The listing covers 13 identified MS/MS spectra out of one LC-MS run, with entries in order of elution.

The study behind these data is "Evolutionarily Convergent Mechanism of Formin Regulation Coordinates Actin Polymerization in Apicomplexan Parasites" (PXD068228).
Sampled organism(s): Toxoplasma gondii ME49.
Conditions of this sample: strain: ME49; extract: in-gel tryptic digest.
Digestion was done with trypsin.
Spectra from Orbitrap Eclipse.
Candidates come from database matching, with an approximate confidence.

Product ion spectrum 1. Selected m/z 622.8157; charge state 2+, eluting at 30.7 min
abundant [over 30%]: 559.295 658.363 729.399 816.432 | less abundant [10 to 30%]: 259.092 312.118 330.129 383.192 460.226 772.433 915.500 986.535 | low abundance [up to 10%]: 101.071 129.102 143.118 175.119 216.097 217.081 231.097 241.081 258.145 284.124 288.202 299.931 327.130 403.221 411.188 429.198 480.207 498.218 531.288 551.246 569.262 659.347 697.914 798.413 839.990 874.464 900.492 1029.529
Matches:
- EEAVSAVVGNGGR [99%]
PTMs: none; Intensity explained: 76%; Backbone bonds with an ion: 8 of 12; Protein's organism: Toxoplasma gondii
Interpreted peaks: 175.12: y1 +R; 460.23: y5; 559.30: y6 +V; 658.36: y7 +V; 729.40: y8 +A; 816.43: y9 +S; 915.50: y10 +V; 986.54: y11 +A; 259.09: b2 +EE; 330.13: b3 +A; 429.20: b4 +V; 241.08: b2-H2O; 312.12: b3-H2O; 411.19: b4-H2O; 498.22: b5-H2O; 569.26: b6-H2O; 231.10: a2; 258.15: internal-AVS

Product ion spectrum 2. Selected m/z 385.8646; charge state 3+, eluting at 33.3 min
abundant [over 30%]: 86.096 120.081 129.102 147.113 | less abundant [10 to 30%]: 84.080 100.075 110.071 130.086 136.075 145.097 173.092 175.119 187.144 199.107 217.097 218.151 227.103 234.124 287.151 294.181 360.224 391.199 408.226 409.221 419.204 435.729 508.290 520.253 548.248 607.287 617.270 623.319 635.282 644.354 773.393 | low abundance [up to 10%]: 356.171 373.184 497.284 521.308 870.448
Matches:
- FRDESLNFK [99%]
PTMs: none; Intensity explained: 59%; Backbone bonds with an ion: 6 of 8; Protein's organism: Toxoplasma gondii
Interpreted peaks: 147.11: y1 +K; 294.18: y2 +F; 408.23: y3 +N; 521.31: y4 +L; 419.20: b3 +FRD; 548.25: b4 +E; 635.28: b5 +S; 129.10: y1-H2O; 130.09: y1-NH3; 391.20: y3-NH3; 287.15: b2-NH3; 617.27: b5-H2O; 520.25: a4; 607.29: a5; 84.08: imm K-NH3; 86.10: imm L/I; 120.08: imm F
Likely interfering peptide: ATLPEFHAAAK, 3+, precursor 385.88. Ions: 173.09: b2; 218.15: y2; 360.22: y4; 497.28: y5; 644.35: y6; 773.39: y7; 870.45: y8

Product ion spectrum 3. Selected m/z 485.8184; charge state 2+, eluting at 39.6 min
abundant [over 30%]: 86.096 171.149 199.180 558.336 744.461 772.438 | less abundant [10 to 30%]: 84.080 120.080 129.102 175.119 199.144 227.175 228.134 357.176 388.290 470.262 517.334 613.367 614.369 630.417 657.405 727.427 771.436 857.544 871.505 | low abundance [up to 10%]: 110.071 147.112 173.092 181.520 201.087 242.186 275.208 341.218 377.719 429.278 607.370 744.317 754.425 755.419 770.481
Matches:
- LINIELKK [99%]
PTMs: none; Intensity explained: 56%; Backbone bonds with an ion: 7 of 7; Protein's organism: Toxoplasma gondii
Interpreted peaks: 147.11: y1 +K; 275.21: y2 +K; 388.29: y3 +L; 517.33: y4 +E; 630.42: y5 +I; 744.46: y6 +N; 857.54: y7 +I; 429.28: y7 2+; 227.18: b2 +LI; 341.22: b3 +N; 129.10: y1-H2O; 727.43: y6-NH3; 199.18: a2; 228.13: internal-IN; 242.19: internal-LK; 357.18: internal-NIE; 470.26: internal-INIE; 84.08: imm K-NH3; 86.10: imm L/I

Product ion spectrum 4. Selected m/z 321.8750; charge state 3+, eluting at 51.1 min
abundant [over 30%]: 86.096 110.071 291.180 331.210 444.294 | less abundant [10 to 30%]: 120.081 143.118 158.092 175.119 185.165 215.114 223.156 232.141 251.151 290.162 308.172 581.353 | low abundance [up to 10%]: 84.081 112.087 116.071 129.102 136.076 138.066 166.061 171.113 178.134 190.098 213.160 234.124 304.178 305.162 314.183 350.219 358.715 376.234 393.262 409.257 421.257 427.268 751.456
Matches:
- VLGLHLVGR [99%]
PTMs: none; Intensity explained: 88%; Backbone bonds with an ion: 6 of 8; Protein's organism: Toxoplasma gondii
Interpreted peaks: 175.12: y1 +R; 232.14: y2 +G; 331.21: y3 +V; 444.29: y4 +L; 581.35: y5 +H; 291.18: y5 2+; 751.46: y7 +GL; 376.23: y7 2+; 213.16: b2 +VL; 158.09: y1-NH3; 215.11: y2-NH3; 314.18: y3-NH3; 427.27: y4-NH3; 185.17: a2; 143.12: internal-LG-CO; 171.11: internal-LG; 223.16: internal-LH-CO; 251.15: internal-LH; 308.17: internal-GLH; 350.22: internal-HLV; 421.26: internal-LGLH; 86.10: imm L/I; 110.07: imm H; 112.09: imm R-NH3

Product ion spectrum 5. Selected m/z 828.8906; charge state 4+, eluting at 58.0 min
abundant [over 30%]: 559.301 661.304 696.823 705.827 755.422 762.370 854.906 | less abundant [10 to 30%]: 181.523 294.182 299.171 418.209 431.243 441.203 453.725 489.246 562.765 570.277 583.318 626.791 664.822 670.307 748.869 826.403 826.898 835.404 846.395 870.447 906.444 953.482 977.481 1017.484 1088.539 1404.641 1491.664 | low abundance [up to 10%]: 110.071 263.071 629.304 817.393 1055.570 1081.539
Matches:
- SRPELHDAAM(ox)QSAIQGLSGSDGAM(ox)DPVGAHFK [99%]
PTMs: oxidation on M10 and oxidation on M24; Intensity explained: 92%; Backbone bonds with an ion: 20 of 31; Protein's organism: Toxoplasma gondii
Interpreted peaks: 294.18: y2 +FK; 431.24: y3 +H; 559.30: y5 +GA; 755.42: y7 +PV; 870.45: y8 +D; 1017.48: y9 +M(ox); 1088.54: y10 +A; 1404.64: y14; 1491.66: y15 +S; 583.32: b5; 835.40: b7 +HD; 418.21: b7 2+; 906.44: b8 +A; 453.73: b8 2+; 977.48: b9 +A; 489.25: b9 2+; 562.77: b10 2+ +M(ox); 626.79: b11 2+ +Q; 670.31: b12 2+ +S; 705.83: b13 2+ +A; 762.37: b14 2+ +I; 826.40: b15 2+ +Q; 854.91: b16 2+ +G; 570.28: b16 3+; 953.48: y9-CH4SO; 1081.54: y11-CH4SO; 817.39: b7-H2O; 661.30: b12-H2O 2+; 696.82: b13-H2O 2+; 846.40: b16-NH3 2+; 263.07: internal-M(ox)D; 299.17: internal-IQG; 110.07: imm H; 826.90: b15 2+ isotope

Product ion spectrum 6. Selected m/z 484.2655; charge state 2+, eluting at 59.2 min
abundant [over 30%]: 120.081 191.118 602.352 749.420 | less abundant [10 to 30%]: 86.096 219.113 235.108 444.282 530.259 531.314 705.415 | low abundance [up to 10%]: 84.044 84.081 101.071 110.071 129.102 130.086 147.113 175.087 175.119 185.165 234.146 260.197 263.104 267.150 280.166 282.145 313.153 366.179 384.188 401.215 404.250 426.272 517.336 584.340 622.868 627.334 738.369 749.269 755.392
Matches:
- AFFASPSLK [99%]
PTMs: none; Intensity explained: 71%; Backbone bonds with an ion: 6 of 8; Protein's organism: Toxoplasma gondii
Interpreted peaks: 147.11: y1 +K; 260.20: y2 +L; 444.28: y4 +PS; 531.31: y5 +S; 602.35: y6 +A; 749.42: y7 +F; 219.11: b2 +AF; 366.18: b3 +F; 129.10: y1-H2O; 130.09: y1-NH3; 426.27: y4-H2O; 584.34: y6-H2O; 191.12: a2; 84.08: imm K-NH3; 86.10: imm L/I; 120.08: imm F

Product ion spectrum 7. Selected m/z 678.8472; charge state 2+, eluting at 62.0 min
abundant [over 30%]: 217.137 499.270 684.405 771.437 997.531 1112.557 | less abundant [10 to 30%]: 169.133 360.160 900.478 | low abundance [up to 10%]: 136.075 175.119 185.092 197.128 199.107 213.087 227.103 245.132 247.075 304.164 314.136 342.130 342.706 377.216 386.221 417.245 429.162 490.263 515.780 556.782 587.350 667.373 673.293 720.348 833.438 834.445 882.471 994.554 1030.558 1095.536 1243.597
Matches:
- IMDPESPGILER [99%]
PTMs: none; Intensity explained: 90%; Backbone bonds with an ion: 10 of 11; Protein's organism: Toxoplasma gondii
Interpreted peaks: 175.12: y1 +R; 304.16: y2 +E; 417.25: y3 +L; 587.35: y5 +GI; 684.41: y6 +P; 342.71: y6 2+; 771.44: y7 +S; 386.22: y7 2+; 900.48: y8 +E; 997.53: y9 +P; 499.27: y9 2+; 1112.56: y10 +D; 556.78: y10 2+; 1243.60: y11 +M; 245.13: b2 +IM; 360.16: b3 +D; 673.29: b6 +PES; 667.37: y6-NH3; 377.22: y7-H2O 2+; 882.47: y8-H2O; 490.26: y9-H2O 2+; 1095.54: y10-NH3; 217.14: a2; 185.09: internal-SP; 199.11: internal-PE-CO; 213.09: internal-DP; 227.10: internal-PE; 247.08: internal-MD; 314.14: internal-PES; 342.13: internal-DPE; 429.16: internal-DPES

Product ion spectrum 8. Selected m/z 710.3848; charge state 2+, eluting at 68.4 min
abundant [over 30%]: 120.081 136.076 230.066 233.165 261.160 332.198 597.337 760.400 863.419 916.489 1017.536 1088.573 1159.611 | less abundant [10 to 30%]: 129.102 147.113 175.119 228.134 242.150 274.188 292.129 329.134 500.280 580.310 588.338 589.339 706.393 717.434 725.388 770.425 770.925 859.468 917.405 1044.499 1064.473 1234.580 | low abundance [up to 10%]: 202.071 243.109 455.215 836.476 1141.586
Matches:
- FIAATGVYPPEVR [99%]
PTMs: none; Intensity explained: 68%; Backbone bonds with an ion: 10 of 12; Protein's organism: Toxoplasma gondii
Interpreted peaks: 175.12: y1 +R; 274.19: y2 +V; 500.28: y4 +PE; 597.34: y5 +P; 760.40: y6 +Y; 859.47: y7 +V; 916.49: y8 +G; 1088.57: y10 +AT; 1159.61: y11 +A; 580.31: y11 2+; 261.16: b2 +FI; 332.20: b3 +A; 1017.54: b10; 233.17: a2; 120.08: imm F; 136.08: imm Y

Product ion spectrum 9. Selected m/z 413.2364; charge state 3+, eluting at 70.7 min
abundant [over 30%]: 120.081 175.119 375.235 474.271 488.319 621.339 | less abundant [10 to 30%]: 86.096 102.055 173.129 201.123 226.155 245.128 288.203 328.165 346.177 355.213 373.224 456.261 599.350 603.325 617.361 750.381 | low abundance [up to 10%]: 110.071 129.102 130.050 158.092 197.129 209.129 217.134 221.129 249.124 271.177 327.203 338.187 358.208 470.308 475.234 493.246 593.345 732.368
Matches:
- KPFTFELSIR [99%]
PTMs: none; Intensity explained: 96%; Backbone bonds with an ion: 8 of 9; Protein's organism: Toxoplasma gondii
Interpreted peaks: 175.12: y1 +R; 288.20: y2 +I; 375.24: y3 +S; 488.32: y4 +L; 617.36: y5 +E; 338.19: y8 3+ +FTF; 226.16: b2 +KP; 373.22: b3 +F; 474.27: b4 +T; 621.34: b5 +F; 750.38: b6 +E; 158.09: y1-NH3; 271.18: y2-NH3; 358.21: y3-NH3; 470.31: y4-H2O; 599.35: y5-H2O; 209.13: b2-NH3; 355.21: b3-H2O; 456.26: b4-H2O; 603.33: b5-H2O; 732.37: b6-H2O; 593.35: a5; 173.13: internal-LS-CO; 201.12: internal-LS; 217.13: internal-PF-CO; 221.13: internal-FT-CO; 245.13: internal-PF; 249.12: internal-FT; 328.17: internal-PFT-H2O; 346.18: internal-PFT; 493.25: internal-PFTF; 86.10: imm L/I; 102.06: imm E; 120.08: imm F

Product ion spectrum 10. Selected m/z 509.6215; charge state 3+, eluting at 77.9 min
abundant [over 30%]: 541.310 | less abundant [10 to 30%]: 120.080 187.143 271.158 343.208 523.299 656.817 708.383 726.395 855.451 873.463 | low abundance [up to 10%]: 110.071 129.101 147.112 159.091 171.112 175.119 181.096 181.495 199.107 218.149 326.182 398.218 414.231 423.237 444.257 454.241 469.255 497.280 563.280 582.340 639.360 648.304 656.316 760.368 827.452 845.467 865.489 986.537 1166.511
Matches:
- FLHALGSFIPTPAR [99%]
PTMs: none; Intensity explained: 76%; Backbone bonds with an ion: 10 of 13; Protein's organism: Toxoplasma gondii
Interpreted peaks: 175.12: y1 +R; 343.21: y3 +PA; 444.26: y4 +T; 541.31: y5 +P; 271.16: y5 2+; 398.22: b3 +FLH; 469.26: b4 +A; 582.34: b5 +L; 639.36: b6 +G; 726.40: b7 +S; 873.46: b8 +F; 986.54: b9 +I; 326.18: y3-NH3; 523.30: y5-H2O; 708.38: b7-H2O; 855.45: b8-H2O; 845.47: a8; 171.11: internal-LG; 181.10: internal-PT-H2O; 199.11: internal-PT; 110.07: imm H; 120.08: imm F

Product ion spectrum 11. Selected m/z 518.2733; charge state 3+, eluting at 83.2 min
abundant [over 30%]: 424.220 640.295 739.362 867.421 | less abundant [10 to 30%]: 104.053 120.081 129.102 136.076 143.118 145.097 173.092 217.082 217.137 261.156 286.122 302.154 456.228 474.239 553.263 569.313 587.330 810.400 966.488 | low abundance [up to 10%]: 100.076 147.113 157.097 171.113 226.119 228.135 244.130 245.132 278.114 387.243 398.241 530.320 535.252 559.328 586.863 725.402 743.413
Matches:
- ATMLGIVGAVSEYNK [99%]
PTMs: none; Intensity explained: 88%; Backbone bonds with an ion: 11 of 14; Protein's organism: Toxoplasma gondii
Interpreted peaks: 147.11: y1 +K; 261.16: y2 +N; 424.22: y3 +Y; 553.26: y4 +E; 640.30: y5 +S; 739.36: y6 +V; 810.40: y7 +A; 867.42: y8 +G; 966.49: y9 +V; 173.09: b2 +AT; 474.24: b5 +MLG; 743.41: b8 +IVG; 129.10: y1-H2O; 244.13: y2-NH3; 535.25: y4-H2O; 286.12: b3-H2O; 456.23: b5-H2O; 569.31: b6-H2O; 725.40: b8-H2O; 145.10: a2; 143.12: internal-LG-CO; 157.10: internal-VG; 171.11: internal-LG; 217.08: internal-SE; 217.14: internal-ML-CO; 228.14: internal-VGA; 245.13: internal-ML; 278.11: internal-YN; 302.15: internal-MLG; 104.05: imm M; 136.08: imm Y

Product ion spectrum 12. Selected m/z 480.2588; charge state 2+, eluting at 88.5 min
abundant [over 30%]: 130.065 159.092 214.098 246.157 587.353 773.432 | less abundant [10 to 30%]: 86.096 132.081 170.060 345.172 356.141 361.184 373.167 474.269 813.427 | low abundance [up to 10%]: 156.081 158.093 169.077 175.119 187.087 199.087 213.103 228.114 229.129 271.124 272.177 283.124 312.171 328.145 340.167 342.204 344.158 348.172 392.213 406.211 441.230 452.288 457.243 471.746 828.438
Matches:
- WWLLDAR [99%]
PTMs: none; Intensity explained: 65%; Backbone bonds with an ion: 6 of 6; Protein's organism: Toxoplasma gondii
Interpreted peaks: 175.12: y1 +R; 246.16: y2 +A; 361.18: y3 +D; 474.27: y4 +L; 587.35: y5 +L; 773.43: y6 +W; 373.17: b2 +WW; 158.09: y1-NH3; 229.13: y2-NH3; 344.16: y3-NH3; 457.24: y4-NH3; 345.17: a2; 471.75: prec-NH3 2+; 342.20: internal-LLD; 86.10: imm L/I; 159.09: imm W

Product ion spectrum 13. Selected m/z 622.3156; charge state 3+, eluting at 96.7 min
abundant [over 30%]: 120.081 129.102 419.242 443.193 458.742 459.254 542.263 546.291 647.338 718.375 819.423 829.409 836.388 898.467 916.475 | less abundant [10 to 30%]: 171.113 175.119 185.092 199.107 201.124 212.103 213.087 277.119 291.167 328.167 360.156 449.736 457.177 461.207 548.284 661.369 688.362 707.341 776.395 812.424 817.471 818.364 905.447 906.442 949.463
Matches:
- DPFTVFELPTATSPASGK [99%]
PTMs: none; Intensity explained: 74%; Backbone bonds with an ion: 12 of 17; Protein's organism: Toxoplasma gondii
Interpreted peaks: 291.17: y3 +SGK; 459.25: y5 +PA; 546.29: y6 +S; 647.34: y7 +T; 718.38: y8 +A; 819.42: y9 +T; 916.48: y10 +P; 458.74: y10 2+; 213.09: b2 +DP; 360.16: b3 +F; 461.21: b4 +T; 707.34: b6 +VF; 836.39: b7 +E; 949.46: b8 +L; 129.10: y1-H2O; 898.47: y10-H2O; 449.74: y10-H2O 2+; 443.19: b4-H2O; 542.26: b5-H2O; 185.09: a2; 171.11: internal-PT-CO; 199.11: internal-PT; 201.12: internal-TV; 277.12: internal-FE; 120.08: imm F